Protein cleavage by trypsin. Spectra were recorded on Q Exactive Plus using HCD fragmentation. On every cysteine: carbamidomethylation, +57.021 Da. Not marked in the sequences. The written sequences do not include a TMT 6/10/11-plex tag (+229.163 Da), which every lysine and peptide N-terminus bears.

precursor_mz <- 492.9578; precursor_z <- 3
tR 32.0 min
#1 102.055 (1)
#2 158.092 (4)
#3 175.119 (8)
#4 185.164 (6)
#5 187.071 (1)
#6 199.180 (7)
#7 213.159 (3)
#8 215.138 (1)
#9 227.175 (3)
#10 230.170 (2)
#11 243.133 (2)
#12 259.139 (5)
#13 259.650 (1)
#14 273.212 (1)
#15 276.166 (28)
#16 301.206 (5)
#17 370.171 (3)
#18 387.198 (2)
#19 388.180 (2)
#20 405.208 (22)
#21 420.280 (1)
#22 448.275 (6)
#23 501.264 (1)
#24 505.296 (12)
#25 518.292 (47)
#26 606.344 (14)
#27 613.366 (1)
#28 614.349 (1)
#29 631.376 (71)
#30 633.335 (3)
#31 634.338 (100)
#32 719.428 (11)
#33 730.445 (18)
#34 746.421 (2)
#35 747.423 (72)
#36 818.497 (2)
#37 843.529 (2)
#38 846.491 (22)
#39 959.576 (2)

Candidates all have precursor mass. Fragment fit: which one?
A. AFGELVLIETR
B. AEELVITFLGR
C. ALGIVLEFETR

A = AFGELVLIETR.

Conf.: 99%
Assigned peaks:
175.119,y1
276.166,y2
405.208,y3
518.292,y4
259.650,y4^2+
631.376,y5
730.445,y6
843.529,y7
301.206,b1
448.275,b2
505.296,b3
634.338,b4
747.423,b5
846.491,b6
959.576,b7
158.092,y1-17
259.139,y2-17
387.198,y3-18
388.180,y3-17
501.264,y4-17
613.366,y5-18
614.349,y5-17
273.212,a1
420.280,a2
606.344,a4
719.428,a5
818.497,a6
185.164,internal LV-28
187.071,internal GE
199.180,internal LI-28
213.159,internal LV
215.138,internal EL-28
227.175,internal LI
243.133,internal EL
102.055,Imm-E
230.170,cleaved tag